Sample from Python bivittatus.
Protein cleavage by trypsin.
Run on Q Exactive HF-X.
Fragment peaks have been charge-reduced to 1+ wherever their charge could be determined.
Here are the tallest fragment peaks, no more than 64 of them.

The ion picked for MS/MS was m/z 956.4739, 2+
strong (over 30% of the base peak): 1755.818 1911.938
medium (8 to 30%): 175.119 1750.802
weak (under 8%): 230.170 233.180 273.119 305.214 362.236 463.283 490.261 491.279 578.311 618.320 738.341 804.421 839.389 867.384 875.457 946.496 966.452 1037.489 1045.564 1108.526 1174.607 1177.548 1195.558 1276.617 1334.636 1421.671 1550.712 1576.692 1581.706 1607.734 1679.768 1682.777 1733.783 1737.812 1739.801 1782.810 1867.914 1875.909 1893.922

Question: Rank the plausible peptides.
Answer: (+304.21)-GESC(+57.02)EVAASVQTVDR
Probability: 99%

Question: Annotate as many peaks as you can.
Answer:
| m/z | ion |
|---|---|
| 1911.938 | prec |
| 175.119 | y1 |
| 966.452 | b6 |
| 1037.489 | b7 |
| 1421.671 | y13 |
| 867.384 | b5 |
| 1045.564 | y10 |
| 1108.526 | b8 |
| 491.279 | b2 |
| 946.496 | y9 |
| 875.457 | y8 |
| 804.421 | y7 |
| 1195.558 | b9 |
| 362.236 | b1 |
| 1334.636 | y12 |
| 1174.607 | y11 |
| 1276.617 | b10-H2O |
| 578.311 | b3 |
| 1177.548 | b9-H2O |
| 1550.712 | y14 |
| 618.320 | y5 |
| 738.341 | b4 |
| 273.119 | y2-NH3 |
| 305.214 | whole tag |
| 839.389 | a5 |
| 490.261 | y4 |
| 463.283 | a2 |

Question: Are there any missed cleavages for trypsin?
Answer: No missed cleavages.

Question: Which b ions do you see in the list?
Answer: b1, b2, b3, b4, b5, b6, b7, b8 and b9.